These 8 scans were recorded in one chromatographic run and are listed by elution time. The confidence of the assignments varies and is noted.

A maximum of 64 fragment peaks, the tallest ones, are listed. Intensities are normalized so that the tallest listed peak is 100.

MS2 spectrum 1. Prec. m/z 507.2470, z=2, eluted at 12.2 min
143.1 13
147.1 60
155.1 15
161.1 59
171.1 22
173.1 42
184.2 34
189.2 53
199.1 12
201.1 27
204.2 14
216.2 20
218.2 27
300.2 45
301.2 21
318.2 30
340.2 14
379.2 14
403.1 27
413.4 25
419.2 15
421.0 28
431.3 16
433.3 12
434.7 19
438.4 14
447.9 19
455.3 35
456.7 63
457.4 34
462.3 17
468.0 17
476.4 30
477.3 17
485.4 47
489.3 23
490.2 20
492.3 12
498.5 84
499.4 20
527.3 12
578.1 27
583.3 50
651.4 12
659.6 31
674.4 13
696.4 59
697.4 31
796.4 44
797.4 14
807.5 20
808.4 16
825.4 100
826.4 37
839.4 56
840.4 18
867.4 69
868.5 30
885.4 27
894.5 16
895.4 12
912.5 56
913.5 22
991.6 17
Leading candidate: none found

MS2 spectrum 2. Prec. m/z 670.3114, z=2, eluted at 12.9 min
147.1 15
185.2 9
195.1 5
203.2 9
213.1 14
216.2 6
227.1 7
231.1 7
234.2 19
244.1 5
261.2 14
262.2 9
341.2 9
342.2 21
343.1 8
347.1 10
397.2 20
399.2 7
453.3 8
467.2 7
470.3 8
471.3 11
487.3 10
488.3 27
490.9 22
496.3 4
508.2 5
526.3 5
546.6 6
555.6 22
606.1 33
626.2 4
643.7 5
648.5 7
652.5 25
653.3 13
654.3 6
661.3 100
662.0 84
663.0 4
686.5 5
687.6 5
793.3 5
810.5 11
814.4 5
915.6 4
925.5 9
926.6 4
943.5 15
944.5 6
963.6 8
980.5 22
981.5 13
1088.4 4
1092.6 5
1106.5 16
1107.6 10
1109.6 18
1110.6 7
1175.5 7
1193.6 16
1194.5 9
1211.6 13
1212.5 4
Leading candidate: ETEGLRQEM(diox)SK [very likely, 90%]
Error: -0.2 ppm; Bond coverage: 9 of 10; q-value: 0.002
Annotated peaks: 661.3 (p-H2O^2+), 606.1 (y10^2+), 980.5 (y8), 490.9 (y8^2+), 555.6 (y9^2+), 342.2 (b3-H2O), 397.2 (y3), 234.2 (y2), 1109.6 (y9), 1193.6 (b10), 1106.5 (b9), 147.1 (y1), 943.5 (b8), 213.1 (b2-H2O), 981.5 (y8 M+1), 810.5 (y6), 1107.6 (b9 M+1), 203.2 (a2), 1194.5 (b10 M+1), 925.5 (b8-H2O), 453.3 (y7-H2O^2+), 1110.6 (y9 M+1), 1175.5 (b10-H2O), 399.2 (b4-H2O), 231.1 (b2), 216.2 (y2-H2O), 944.5 (b8 M+1), 1092.6 (y9-NH3), 526.3 (y4), 814.4 (b7), 793.3 (y6-NH3), 508.2 (y4-H2O), 686.5 (b6), 1088.4 (b9-H2O), 915.6 (a8)

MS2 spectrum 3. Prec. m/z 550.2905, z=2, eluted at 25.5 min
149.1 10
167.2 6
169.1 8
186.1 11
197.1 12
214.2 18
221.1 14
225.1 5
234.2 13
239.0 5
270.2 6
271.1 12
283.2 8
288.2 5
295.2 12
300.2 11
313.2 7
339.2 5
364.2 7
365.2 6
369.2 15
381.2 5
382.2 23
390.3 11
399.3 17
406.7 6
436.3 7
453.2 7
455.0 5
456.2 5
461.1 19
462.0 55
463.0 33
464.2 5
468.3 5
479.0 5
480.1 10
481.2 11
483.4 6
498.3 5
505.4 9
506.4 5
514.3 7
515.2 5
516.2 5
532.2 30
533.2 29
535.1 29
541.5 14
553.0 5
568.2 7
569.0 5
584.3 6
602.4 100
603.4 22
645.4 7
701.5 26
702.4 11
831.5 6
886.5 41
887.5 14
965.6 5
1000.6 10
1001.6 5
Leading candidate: VNGQVPDGVSK [near certain, 99%]
Error: -0.4 ppm; Bond coverage: 8 of 10; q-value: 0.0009
Annotated peaks: 602.4 (y6), 886.5 (y9), 701.5 (y7), 382.2 (b4-NH3), 603.4 (y6 M+1), 214.2 (b2), 399.3 (b4), 887.5 (y9 M+1), 541.5 (p-H2O^2+), 234.2 (y2), 197.1 (b2-NH3), 271.1 (b3), 186.1 (a2), 702.4 (y7 M+1), 390.3 (y4), 481.2 (b5-NH3), 1000.6 (y10), 505.4 (y5), 584.3 (y6-H2O), 498.3 (b5), 381.2 (b4-H2O), 1001.6 (y10 M+1)

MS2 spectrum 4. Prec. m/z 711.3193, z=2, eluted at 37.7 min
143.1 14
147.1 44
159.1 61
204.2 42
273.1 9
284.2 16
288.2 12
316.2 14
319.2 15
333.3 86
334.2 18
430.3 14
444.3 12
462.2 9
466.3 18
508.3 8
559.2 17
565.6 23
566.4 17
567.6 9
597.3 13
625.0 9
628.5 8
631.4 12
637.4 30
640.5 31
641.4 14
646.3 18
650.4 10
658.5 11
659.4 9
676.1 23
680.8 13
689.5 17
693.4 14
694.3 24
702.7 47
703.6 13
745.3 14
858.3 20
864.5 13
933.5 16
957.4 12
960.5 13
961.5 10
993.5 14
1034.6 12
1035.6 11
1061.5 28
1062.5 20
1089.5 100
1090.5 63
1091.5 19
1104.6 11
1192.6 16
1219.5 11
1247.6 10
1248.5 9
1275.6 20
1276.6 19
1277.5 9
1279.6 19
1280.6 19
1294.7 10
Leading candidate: unassigned

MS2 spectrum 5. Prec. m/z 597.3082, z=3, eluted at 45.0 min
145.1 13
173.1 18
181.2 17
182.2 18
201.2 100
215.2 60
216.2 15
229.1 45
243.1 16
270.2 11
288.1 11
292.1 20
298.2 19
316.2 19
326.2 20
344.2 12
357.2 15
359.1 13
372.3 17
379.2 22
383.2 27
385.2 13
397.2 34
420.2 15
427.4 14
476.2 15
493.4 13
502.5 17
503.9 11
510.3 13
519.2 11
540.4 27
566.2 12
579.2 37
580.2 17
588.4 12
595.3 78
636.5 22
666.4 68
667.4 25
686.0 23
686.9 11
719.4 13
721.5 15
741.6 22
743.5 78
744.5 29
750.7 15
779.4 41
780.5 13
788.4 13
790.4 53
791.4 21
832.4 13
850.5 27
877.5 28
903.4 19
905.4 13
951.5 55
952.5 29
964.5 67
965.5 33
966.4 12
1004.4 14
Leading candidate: unknown

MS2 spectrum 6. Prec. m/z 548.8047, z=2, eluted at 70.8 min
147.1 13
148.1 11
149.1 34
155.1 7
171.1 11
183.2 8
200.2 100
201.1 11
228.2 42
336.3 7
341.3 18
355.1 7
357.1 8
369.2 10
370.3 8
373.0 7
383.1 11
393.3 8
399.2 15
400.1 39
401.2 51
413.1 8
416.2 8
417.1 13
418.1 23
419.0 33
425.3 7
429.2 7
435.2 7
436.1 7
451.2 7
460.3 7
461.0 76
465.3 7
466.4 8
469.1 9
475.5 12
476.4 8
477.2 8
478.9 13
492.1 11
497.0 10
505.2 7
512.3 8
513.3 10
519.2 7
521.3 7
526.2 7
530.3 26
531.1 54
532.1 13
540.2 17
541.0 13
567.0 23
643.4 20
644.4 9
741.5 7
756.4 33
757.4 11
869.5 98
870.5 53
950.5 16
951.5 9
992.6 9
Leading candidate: NIILPVYDK plus a sodium ion in place of a proton (+21.982 Da), site not determined [very likely, 90%]
Annotated peaks: 200.2 (a2), 869.5 (y7), 870.5 (y7 M+1), 228.2 (b2), 756.4 (y6), 643.4 (y5), 341.3 (b3), 950.5 (b8), 147.1 (y1), 492.1 (y8^2+), 757.4 (y6 M+1), 951.5 (b8 M+1), 644.4 (y5 M+1), 429.2 (y3-H2O)

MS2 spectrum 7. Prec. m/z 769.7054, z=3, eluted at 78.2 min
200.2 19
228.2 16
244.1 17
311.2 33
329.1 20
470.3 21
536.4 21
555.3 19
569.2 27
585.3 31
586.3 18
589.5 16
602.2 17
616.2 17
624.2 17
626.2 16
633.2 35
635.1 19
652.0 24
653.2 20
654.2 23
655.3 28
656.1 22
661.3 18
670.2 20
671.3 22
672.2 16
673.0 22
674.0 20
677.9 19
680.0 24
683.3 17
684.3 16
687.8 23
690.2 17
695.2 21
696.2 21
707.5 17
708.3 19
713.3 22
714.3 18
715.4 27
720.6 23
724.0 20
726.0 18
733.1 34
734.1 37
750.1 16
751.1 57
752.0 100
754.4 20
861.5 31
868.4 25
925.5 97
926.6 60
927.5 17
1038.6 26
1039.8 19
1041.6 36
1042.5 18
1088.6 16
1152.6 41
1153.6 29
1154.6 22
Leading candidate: LSQPEDQDQINIGNAM(ox)FIEK as its M+1 isotope [near certain, 99%]
Bond coverage: 11 of 19; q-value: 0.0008
Annotated peaks: 925.5 (y8), 926.6 (y8 M+1), 1152.6 (y10), 1041.6 (b9), 633.2 (y11^2+), 311.2 (b3-H2O), 1153.6 (y10 M+1), 1038.6 (y9), 868.4 (y7), 536.4 (y4), 670.2 (b6), 329.1 (b3), 754.4 (y6), 1039.8 (y9 M+1), 555.3 (b5), 635.1 (b11^2+), 1042.5 (b9 M+1), 683.3 (y5)

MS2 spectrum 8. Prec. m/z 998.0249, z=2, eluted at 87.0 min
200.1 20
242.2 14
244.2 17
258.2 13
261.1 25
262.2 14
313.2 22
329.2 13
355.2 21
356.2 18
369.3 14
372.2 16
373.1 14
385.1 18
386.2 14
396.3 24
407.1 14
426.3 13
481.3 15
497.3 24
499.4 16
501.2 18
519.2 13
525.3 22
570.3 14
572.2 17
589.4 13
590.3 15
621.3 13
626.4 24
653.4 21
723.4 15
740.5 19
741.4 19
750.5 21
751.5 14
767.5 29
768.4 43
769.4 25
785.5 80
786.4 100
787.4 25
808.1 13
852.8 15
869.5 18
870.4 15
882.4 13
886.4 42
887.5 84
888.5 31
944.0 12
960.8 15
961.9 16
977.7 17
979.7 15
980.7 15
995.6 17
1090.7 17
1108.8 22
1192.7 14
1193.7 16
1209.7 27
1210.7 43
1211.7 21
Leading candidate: IQASVATNPIITPVAQ(deam)ENQ [likely, 70%] or IQASVATNPIITPVAQEN(deam)Q [long shot, 20%] or IQASVATNPIITPVAQENQ(deam) [long shot, 5%]
The doubt is over which residue is modified.
Annotated peaks, assuming the first: 786.4 (y7), 887.5 (y8), 785.5 (b8), 768.4 (b8-NH3), 1210.7 (y11), 888.5 (y8 M+1), 767.5 (b8-H2O), 1209.7 (b12), 787.4 (y7 M+1), 261.1 (y2), 313.2 (b3), 1108.8 (b11), 653.4 (b7-H2O), 1211.7 (y11 M+1), 869.5 (y8-H2O), 501.2 (y4-H2O), 572.2 (y5-H2O), 977.7 (b10-H2O), 244.2 (y2-NH3), 995.6 (b10), 1090.7 (b11-H2O), 499.4 (b5), 372.2 (y3-H2O), 1193.7 (y11-NH3), 590.3 (y5), 481.3 (b5-H2O), 242.2 (b2), 1192.7 (b12-NH3 or y11-H2O), 570.3 (b6), 882.4 (b9), 519.2 (y4)

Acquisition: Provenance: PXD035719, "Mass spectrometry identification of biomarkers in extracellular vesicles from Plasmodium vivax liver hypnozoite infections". Plasma-derived extracellular vesicles from P. vivax-infected liver-chimeric FRG huHep mice were profiled by proteomics. Mice were uninfected, infected by mosquito bite or intravenous sporozoites, and some were treated with MMV048, tafenoquine or DMSO to enrich latent hypnozoites. The aim is to find parasite proteins in EVs as hypnozoite biomarkers. Recorded for this sample: material: plasma extracellular vesicles. Protease for the digest: trypsin. Mass spectrometer: Orbitrap Fusion Lumos. Fragmentation method: HCD. Fragment m/z values are accurate only to about 0.5.